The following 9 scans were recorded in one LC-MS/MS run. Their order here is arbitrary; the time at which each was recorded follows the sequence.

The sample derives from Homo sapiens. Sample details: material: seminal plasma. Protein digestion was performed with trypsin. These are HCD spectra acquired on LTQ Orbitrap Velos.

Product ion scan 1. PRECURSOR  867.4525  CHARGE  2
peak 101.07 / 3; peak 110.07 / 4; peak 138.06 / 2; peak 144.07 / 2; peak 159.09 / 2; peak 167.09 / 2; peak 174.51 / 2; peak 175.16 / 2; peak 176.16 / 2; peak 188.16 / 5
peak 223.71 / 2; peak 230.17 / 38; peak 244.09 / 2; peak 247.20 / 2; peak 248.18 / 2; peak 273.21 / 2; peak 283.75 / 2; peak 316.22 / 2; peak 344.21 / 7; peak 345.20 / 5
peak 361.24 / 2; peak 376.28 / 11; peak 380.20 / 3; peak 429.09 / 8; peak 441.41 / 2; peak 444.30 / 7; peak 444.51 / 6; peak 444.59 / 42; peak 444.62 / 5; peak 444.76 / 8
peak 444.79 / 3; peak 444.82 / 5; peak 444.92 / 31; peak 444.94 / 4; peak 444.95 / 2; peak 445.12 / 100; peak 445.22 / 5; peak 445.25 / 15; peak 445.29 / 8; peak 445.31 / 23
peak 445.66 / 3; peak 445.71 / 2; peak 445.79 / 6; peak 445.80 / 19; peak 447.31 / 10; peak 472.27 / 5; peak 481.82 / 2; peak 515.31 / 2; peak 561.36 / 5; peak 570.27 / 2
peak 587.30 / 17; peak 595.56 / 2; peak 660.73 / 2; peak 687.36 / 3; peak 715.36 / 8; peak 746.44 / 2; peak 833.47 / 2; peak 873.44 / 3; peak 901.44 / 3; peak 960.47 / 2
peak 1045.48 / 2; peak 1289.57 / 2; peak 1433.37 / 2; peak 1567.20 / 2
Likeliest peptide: [TMT6plex]-NQDQWSGQNAK[TMT6plex], probability 99%
Labelled peaks: Imm-Q (101.07) | Imm-W (159.09) | cleaved tag (230.17) | a1 (316.22) | b1 (344.21) | y1 (376.28) | y2 (447.31) | b2 (472.27) | y3 (561.36) | b3-NH3 (570.27) | b3 (587.30) | a4 (687.36) | b4 (715.36) | y5 (746.44) | y6 (833.47) | a5 (873.44) | b5 (901.44) | b7 (1045.48)
Retention time: 88.8 min

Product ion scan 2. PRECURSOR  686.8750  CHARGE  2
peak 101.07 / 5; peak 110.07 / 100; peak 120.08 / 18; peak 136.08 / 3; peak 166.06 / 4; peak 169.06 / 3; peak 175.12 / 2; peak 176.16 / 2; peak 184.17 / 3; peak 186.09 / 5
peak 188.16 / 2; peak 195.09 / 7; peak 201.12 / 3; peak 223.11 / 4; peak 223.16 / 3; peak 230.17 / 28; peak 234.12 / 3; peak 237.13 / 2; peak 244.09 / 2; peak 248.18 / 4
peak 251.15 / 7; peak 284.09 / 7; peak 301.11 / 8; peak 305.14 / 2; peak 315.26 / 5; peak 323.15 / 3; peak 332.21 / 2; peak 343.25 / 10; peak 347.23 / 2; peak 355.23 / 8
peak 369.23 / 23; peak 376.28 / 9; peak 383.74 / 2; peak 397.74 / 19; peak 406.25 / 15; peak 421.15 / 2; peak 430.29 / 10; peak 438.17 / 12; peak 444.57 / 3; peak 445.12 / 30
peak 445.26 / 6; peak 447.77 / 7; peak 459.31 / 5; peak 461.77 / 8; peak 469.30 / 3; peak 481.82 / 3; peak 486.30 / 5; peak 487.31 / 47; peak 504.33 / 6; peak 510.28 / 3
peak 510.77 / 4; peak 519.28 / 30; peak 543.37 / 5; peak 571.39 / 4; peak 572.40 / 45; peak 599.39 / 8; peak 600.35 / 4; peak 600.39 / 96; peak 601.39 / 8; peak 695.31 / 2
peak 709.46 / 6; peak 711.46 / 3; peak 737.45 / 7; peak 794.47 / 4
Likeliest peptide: [TMT6plex]-LSGLHGQDLFG, probability 99%
Labelled peaks: Imm-Q (101.07) | Imm-H (110.07) | Imm-F (120.08) | int GQ (186.09) | int HG (195.09) | y2 (223.11) | int LH-CO (223.16) | cleaved tag (230.17) | int QD (244.09) | int LH (251.15) | int GQD (301.11) | a1 (315.26) | int HGQ (323.15) | b1 (343.25) | b5^2 (369.23) | b6^2 (397.74) | b2 (430.29) | int HGQD (438.17) | a3 (459.31) | b7^2 (461.77) | b3-H2O (469.30) | b3 (487.31) | b8-H2O^2 (510.28) | b8-NH3^2 (510.77) | b8^2 (519.28) | a4 (572.40) | b4 (600.39) | a5 (709.46) | b5 (737.45) | b6 (794.47)
Retention time: 156.2 min

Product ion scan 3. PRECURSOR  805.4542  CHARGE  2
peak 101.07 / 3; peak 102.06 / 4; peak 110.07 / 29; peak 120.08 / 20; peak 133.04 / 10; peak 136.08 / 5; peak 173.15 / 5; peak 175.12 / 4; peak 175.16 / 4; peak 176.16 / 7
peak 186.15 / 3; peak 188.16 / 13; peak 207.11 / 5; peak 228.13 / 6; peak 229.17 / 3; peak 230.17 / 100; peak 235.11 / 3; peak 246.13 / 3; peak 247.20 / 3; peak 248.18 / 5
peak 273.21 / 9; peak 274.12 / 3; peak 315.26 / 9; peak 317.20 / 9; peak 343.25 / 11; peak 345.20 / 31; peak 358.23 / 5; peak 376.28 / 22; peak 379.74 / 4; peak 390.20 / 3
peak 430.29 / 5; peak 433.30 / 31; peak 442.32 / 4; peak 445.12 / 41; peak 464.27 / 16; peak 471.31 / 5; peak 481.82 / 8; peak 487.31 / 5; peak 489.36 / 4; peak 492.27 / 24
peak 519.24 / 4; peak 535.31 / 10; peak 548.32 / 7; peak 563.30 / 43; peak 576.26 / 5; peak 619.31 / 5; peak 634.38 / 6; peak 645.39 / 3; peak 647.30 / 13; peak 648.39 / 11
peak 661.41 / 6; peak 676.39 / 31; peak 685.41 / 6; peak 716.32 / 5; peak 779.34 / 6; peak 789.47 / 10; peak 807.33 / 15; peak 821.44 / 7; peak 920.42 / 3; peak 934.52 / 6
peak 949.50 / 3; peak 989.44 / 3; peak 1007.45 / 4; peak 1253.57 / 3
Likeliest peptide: [TMT6plex]-DFALLC[Carbamidomethyl]LDGK[TMT6plex], probability 99%
Labelled peaks: Imm-F (120.08) | Imm-C(cam) (133.04) | cleaved tag (230.17) | a1 (317.20) | b1 (345.20) | y1 (376.28) | y2 (433.30) | a2 (464.27) | b2 (492.27) | a3 (535.31) | y3 (548.32) | b3 (563.30) | a4 (648.39) | y4 (661.41) | b4 (676.39) | b5 (789.47) | y5 (821.44) | y6 (934.52) | b6 (949.50)
Retention time: 190.7 min

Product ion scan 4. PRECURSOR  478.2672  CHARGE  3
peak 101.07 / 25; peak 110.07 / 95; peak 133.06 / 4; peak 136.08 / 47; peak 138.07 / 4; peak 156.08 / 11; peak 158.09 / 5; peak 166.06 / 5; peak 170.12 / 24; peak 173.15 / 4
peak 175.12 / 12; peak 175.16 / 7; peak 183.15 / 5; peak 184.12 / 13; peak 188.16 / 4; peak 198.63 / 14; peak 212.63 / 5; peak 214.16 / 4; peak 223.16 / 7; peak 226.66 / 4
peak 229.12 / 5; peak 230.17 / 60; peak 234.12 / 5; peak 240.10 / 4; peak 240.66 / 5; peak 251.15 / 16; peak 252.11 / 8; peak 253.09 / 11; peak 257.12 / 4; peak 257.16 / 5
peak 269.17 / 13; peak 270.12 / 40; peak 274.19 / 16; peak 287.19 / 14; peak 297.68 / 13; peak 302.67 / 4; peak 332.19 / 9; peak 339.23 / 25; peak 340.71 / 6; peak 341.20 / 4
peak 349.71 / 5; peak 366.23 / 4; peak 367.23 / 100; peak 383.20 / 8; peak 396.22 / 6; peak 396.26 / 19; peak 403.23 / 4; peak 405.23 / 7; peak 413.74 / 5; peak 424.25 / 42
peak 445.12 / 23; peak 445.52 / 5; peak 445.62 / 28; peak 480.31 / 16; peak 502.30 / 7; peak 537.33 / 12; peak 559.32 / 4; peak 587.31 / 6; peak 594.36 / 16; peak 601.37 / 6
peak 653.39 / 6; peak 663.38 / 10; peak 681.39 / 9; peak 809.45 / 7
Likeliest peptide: [TMT6plex]-HLGGSQQLLHN, probability 99%
Labelled peaks: Imm-Q (101.07) | Imm-H (110.07) | y1 (133.06) | b1^2 (184.12) | int LH-CO (223.16) | cleaved tag (230.17) | b2^2 (240.66) | int LH (251.15) | y2-H2O (252.11) | y2-NH3 (253.09) | int QQ (257.12) | b3^2 (269.17) | y2 (270.12) | b4^2 (297.68) | b5-H2O^2 (332.19) | a1 (339.23) | b5^2 (341.20) | b1 (367.23) | y3 (383.20) | b6-H2O^2 (396.22) | b6^2 (405.23) | b2 (480.31) | b3 (537.33) | b4 (594.36) | a5 (653.39) | b5-H2O (663.38) | b5 (681.39) | b6 (809.45)
Retention time: 65.7 min

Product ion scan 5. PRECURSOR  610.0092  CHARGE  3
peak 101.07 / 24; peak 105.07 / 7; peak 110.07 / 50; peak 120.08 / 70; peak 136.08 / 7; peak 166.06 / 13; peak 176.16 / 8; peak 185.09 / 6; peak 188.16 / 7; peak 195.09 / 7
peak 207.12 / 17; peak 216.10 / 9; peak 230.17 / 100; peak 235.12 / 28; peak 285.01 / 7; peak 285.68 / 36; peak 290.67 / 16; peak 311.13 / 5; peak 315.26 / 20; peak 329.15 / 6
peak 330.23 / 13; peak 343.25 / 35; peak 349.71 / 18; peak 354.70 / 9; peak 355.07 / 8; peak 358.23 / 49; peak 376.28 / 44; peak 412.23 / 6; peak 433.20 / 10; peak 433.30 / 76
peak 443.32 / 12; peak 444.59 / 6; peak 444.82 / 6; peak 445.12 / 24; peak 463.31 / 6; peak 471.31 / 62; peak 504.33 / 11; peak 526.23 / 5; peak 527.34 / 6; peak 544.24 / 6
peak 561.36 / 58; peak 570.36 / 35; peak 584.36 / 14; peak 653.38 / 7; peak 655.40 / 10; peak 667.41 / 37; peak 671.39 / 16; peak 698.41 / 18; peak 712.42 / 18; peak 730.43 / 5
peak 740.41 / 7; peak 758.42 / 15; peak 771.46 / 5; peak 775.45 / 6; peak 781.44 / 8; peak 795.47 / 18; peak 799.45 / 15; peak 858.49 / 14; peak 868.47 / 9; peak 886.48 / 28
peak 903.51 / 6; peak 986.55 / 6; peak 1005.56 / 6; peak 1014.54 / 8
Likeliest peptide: [TMT6plex]-LPSGSSQFPHGQK[TMT6plex], probability 99%
Labelled peaks: Imm-Q (101.07) | Imm-H (110.07) | Imm-F (120.08) | cleaved tag (230.17) | a1 (315.26) | int PSGS (329.15) | b1 (343.25) | y4^2 (349.71) | y1 (376.28) | y2 (504.33) | b3 (527.34) | int PSGSSQ (544.24) | y3 (561.36) | b4 (584.36) | b5-H2O (653.38) | b5 (671.39) | y4 (698.41) | a6 (730.43) | b6-H2O (740.41) | b6 (758.42) | y5 (795.47) | a7 (858.49) | b7-H2O (868.47) | b7 (886.48)
Retention time: 93.0 min

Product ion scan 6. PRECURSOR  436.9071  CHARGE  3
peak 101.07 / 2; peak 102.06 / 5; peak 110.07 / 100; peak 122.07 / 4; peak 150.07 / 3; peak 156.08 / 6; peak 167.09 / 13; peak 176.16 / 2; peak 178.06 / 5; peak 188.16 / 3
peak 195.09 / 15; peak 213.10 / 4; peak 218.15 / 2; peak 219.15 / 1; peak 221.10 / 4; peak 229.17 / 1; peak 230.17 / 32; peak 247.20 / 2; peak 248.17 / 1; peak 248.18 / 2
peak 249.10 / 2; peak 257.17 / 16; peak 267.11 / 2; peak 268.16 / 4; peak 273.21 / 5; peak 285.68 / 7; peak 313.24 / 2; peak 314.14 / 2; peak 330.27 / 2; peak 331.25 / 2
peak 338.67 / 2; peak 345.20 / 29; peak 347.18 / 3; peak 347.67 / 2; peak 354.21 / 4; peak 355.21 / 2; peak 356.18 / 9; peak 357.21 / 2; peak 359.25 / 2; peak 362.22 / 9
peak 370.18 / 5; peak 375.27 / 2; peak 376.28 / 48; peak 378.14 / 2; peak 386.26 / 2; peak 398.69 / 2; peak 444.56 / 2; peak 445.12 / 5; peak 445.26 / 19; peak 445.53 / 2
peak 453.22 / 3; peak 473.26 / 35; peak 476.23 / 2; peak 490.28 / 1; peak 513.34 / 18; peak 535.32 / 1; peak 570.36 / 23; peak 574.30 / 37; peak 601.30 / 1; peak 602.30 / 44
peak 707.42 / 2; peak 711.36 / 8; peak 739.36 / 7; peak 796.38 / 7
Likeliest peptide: [TMT6plex]-DQEHGHK[TMT6plex], probability 98%
Labelled peaks: Imm-Q (101.07) | Imm-E (102.06) | Imm-H (110.07) | int HG-CO (167.09) | int HG (195.09) | cleaved tag (230.17) | int EH-H2O (249.10) | y2^2 (257.17) | int EH (267.11) | y3^2 (285.68) | b1 (345.20) | y4^2 (354.21) | y1-NH3 (359.25) | b4^2 (370.18) | y1 (376.28) | b5^2 (398.69) | a2 (445.26) | b2 (473.26) | y2 (513.34) | y3 (570.36) | a3 (574.30) | b3 (602.30) | y4 (707.42) | a4 (711.36) | b4 (739.36) | b5 (796.38)
Retention time: 10.1 min

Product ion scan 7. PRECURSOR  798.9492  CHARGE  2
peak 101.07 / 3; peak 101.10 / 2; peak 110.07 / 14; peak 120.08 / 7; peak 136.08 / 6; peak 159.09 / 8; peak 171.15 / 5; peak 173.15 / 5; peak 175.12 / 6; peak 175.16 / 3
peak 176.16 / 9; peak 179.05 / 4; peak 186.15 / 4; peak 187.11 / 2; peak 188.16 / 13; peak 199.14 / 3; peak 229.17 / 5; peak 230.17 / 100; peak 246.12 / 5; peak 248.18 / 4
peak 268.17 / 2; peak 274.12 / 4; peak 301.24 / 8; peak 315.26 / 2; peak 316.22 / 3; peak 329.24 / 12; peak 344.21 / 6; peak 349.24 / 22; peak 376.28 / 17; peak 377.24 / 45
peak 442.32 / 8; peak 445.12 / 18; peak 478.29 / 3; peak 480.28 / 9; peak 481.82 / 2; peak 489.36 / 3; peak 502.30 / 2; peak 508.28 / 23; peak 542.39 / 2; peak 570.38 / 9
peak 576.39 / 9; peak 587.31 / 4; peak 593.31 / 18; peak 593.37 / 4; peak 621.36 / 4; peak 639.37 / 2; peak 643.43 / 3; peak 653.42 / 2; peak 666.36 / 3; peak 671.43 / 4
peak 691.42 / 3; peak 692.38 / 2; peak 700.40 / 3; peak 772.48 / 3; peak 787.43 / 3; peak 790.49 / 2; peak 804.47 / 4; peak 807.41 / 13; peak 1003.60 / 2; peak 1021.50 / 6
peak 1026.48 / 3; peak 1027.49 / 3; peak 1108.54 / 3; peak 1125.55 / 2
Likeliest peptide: [TMT6plex]-FTDVDVDSIK[TMT6plex], probability 99%
Labelled peaks: Imm-F (120.08) | cleaved tag (230.17) | a1 (349.24) | y1 (376.28) | b1 (377.24) | b2 (478.29) | y2 (489.36) | y3 (576.39) | b3 (593.31) | y4 (691.42) | b4 (692.38) | y5-H2O (772.48) | y5 (790.49) | b5 (807.41) | b7 (1021.50) | b8 (1108.54)
Retention time: 155.0 min

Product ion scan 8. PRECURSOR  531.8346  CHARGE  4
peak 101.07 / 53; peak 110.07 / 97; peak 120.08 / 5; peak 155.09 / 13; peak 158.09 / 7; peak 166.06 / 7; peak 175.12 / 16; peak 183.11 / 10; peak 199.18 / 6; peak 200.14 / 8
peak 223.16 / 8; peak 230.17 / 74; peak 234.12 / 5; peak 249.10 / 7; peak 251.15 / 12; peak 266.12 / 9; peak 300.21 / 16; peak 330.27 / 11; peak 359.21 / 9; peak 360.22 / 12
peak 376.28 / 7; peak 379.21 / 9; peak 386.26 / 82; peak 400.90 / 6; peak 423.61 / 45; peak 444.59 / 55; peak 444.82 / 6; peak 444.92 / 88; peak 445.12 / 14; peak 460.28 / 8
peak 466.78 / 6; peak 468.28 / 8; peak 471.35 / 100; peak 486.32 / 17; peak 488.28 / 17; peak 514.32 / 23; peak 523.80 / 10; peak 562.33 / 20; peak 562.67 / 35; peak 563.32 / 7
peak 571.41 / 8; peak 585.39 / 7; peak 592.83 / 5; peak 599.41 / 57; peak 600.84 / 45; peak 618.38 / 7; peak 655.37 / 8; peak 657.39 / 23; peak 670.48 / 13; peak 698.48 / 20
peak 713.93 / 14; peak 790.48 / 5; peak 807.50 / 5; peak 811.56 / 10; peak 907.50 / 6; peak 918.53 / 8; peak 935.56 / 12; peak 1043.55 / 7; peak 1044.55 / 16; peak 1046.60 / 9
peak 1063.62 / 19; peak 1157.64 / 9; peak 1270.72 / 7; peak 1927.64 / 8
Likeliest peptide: LK[TMT6plex]QVLLHQQAK[TMT6plex]FGR, probability 99%
Labelled peaks: Imm-Q (101.07) | Imm-H (110.07) | Imm-F (120.08) | y1-NH3 (158.09) | y1 (175.12) | cleaved tag (230.17) | b3^2 (300.21) | y3 (379.21) | y8^3 (400.90) | y6^2 (468.28) | b2 (471.35) | y7-NH3^2 (523.80) | a3 (571.41) | int K[TMT6plex]QV (585.39) | b3 (599.41) | y8^2 (600.84) | y9^2 (657.39) | a4 (670.48) | b4 (698.48) | y10^2 (713.93) | y5-NH3 (790.48) | y5 (807.50) | b5 (811.56) | y6-NH3 (918.53) | y6 (935.56) | y7-NH3 (1046.60) | y7 (1063.62)
Retention time: 85.6 min

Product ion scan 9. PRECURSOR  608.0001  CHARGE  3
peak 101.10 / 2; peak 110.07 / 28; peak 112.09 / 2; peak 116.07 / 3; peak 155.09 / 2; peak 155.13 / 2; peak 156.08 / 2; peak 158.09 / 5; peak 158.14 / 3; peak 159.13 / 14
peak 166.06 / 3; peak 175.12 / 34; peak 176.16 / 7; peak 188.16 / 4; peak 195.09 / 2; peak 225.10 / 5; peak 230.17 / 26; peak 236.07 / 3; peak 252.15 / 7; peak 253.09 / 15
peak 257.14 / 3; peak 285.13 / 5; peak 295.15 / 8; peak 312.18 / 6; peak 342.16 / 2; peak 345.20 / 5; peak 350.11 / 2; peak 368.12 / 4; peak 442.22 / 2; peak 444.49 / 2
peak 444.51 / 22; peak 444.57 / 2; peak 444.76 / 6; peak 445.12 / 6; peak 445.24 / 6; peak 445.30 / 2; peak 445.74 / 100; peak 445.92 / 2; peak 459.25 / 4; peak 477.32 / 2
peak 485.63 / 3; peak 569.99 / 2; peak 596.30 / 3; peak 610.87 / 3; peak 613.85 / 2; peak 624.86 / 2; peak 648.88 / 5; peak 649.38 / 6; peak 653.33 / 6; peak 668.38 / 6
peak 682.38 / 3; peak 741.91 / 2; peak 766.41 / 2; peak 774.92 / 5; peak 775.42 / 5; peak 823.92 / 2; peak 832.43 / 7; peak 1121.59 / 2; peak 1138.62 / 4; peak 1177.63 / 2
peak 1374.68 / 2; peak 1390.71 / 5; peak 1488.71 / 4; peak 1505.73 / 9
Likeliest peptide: DHDK[TMT6plex]SK[TMT6plex]GHFHR, probability 99%
Labelled peaks: Imm-H (110.07) | Imm-R-NH3 (112.09) | y1-NH3 (158.09) | y1 (175.12) | a2 (225.10) | cleaved tag (230.17) | b2 (253.09) | y2-NH3 (295.15) | y2 (312.18) | int GHF (342.16) | b3-H2O (350.11) | b3 (368.12) | y3-NH3 (442.22) | y3 (459.25) | y8^3 (485.63) | y4 (596.30) | b7^2 (613.85) | y5 (653.33) | b8^2 (682.38)
Retention time: 15.6 min